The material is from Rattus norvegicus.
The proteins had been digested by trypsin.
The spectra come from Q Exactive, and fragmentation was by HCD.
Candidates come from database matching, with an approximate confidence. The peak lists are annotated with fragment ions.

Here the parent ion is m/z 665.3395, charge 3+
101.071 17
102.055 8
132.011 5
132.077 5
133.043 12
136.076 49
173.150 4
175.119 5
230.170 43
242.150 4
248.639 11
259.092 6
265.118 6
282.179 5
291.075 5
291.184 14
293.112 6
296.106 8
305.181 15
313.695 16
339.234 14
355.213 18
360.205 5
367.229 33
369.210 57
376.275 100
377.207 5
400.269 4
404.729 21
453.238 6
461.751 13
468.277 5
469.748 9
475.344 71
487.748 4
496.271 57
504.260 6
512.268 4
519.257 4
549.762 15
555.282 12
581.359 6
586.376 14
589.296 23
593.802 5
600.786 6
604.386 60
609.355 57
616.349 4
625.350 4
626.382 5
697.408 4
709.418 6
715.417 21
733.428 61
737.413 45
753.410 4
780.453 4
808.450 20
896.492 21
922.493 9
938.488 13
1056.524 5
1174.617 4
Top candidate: no peptide assigned
Neutral mass: 1992.997 Da